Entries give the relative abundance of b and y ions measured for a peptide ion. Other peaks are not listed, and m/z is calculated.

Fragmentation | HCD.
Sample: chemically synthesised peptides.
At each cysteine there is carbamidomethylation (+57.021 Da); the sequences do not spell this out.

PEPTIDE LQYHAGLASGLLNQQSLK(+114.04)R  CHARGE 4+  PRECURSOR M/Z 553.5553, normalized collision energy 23
* [617.3729,100.0] "y4"
* [679.3810,99.0] "y11 2+"
* [657.3571,72.0] "y17 3+"
* [556.2984,65.0] "b11 2+"
* [550.8122,61.0] "y8 2+"
* [745.4315,58.0] "y5"
* [635.8649,51.0] "y10 2+"
* [494.2701,43.0] "y7 2+"
* [783.4148,37.0] "b7"
* [714.8995,36.0] "y12 2+"
* [854.4519,31.0] "b8"
* [242.1499,30.0] "b2"
* [530.3409,30.0] "y3"
* [700.0433,29.0] "y18 3+"
* [427.7296,28.0] "b8 2+"
* [612.8404,28.0] "b12 2+"
* [471.2456,26.0] "b9 2+"
* [499.7563,26.0] "b10 2+"
* [417.2568,23.0] "y2"
* [453.2564,21.0] "y11 3+"
* [998.5054,21.0] "b10"
* [607.3542,19.0] "y9 2+"
* [669.8619,19.0] "b13 2+"
* [437.2487,18.0] "y6 2+"
* [941.4839,18.0] "b9"
* [175.1190,16.0] "y1"
* [392.2110,16.0] "b7 2+"
* [1111.5895,16.0] "b11"
* [733.8912,15.0] "b14 2+"
* [873.4901,12.0] "y6"
* [987.5330,12.0] "y7"
* [799.9523,11.0] "y14 2+"
* [309.1901,8.0] "y4 2+"
* [335.6690,8.0] "b6 2+"
* [373.2194,7.0] "y5 2+"
* [797.9205,6.0] "b15 2+"
* [307.1583,5.0] "b5 2+"
* [424.2457,5.0] "y10 3+"
* [265.6741,3.0] "y3 2+"

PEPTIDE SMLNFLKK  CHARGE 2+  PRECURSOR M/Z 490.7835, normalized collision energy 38
* [147.1128,100.0] "y1"
* [762.4872,48.0] "y6"
* [275.2078,47.0] "y2"
* [219.0798,46.0] "b2"
* [649.4032,35.0] "y5"
* [332.1638,30.0] "b3"
* [535.3602,17.0] "y4"
* [388.2918,13.0] "y3"
* [593.2752,12.0] "b5"
* [446.2068,6.0] "b4"

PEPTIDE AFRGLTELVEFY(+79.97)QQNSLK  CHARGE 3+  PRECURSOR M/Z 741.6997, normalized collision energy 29
* [888.4938,100.0] "b8"
* [775.4097,79.0] "b7"
* [987.5622,63.0] "b9"
* [960.4186,60.0] "y7"
* [1107.4871,49.0] "y8"
* [1116.6047,38.0] "b10"
* [554.2472,33.0] "y8 2+"
* [717.3890,25.0] "y6"
* [589.3304,24.0] "y5"
* [347.2289,21.0] "y3"
* [461.2718,20.0] "y4"
* [388.2085,18.0] "b7 2+"
* [1236.5297,17.0] "y9"
* [147.1128,15.0] "y1"

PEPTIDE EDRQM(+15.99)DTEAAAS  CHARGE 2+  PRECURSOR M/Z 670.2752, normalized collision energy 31
* [546.7167,100.0] "b9 2+"
* [511.1982,98.0] "b8 2+"
* [1092.4263,55.0] "b9"
* [1163.4634,49.0] "b10"
* [1021.3891,44.0] "b8"
* [177.0870,38.0] "y2"
* [582.2353,34.0] "b10 2+"
* [446.6769,24.0] "b7 2+"
* [791.2988,24.0] "b6"
* [892.3465,16.0] "b7"
* [106.0499,10.0] "y1"